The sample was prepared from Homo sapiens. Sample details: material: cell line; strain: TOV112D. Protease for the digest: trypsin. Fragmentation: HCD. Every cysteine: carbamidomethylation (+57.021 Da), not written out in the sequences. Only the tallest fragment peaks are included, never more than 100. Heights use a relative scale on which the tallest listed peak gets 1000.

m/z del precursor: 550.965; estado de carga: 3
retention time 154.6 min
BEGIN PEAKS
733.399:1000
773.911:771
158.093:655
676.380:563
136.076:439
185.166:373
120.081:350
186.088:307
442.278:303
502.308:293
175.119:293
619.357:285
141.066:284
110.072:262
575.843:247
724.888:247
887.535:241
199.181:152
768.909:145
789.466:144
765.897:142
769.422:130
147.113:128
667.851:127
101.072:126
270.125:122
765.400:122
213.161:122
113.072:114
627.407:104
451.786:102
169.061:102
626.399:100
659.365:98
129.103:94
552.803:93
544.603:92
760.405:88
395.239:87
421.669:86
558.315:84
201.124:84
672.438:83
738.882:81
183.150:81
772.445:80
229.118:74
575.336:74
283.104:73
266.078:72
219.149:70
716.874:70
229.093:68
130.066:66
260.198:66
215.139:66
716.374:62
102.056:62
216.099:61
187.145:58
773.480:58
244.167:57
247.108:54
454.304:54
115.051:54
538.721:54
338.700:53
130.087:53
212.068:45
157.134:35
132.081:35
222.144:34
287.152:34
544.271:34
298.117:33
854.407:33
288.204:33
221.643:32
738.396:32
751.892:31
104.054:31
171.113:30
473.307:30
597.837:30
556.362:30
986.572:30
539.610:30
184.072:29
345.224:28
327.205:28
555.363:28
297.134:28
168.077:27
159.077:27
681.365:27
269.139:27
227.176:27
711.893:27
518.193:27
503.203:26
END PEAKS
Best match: NANNSFTIITPFRR [very high, 99%]
Formula: C73H115N23O21
Intensity explained: 48%
Source protein: Diacylglycerol kinase eta (DGKH, Q86XP1)
Taxon: Homo sapiens
Order not fixed by the main ion series: P11-R13
Peak assignments:
- y1, 175.119
- y4, 575.336
- y5, 676.380
- y5^2, 338.700
- y6, 789.466
- y6^2, 395.239
- y7^2, 451.786
- y8^2, 502.308
- y9^2, 575.843
- y10^2, 619.357
- y12^2, 733.399
- y13^2, 768.909
- b2, 186.088
- b13^2, 738.882
- y4-NH3, 558.315
- y5-NH3, 659.365
- y6-NH3, 772.445
- y8-NH3, 986.572
- y11-NH3^2, 667.851
- y12-NH3^2, 724.888
- y13-NH3^2, 760.405
- b2-H2O, 168.077
- b2-NH3, 169.061
- b3-NH3, 283.104
- a2, 158.093
- int. TI-CO, 187.145
- int. II-CO, 199.181
- int. TI, 215.139
- int. II, 227.176
- int. NN, 229.093
- immonium F, 120.081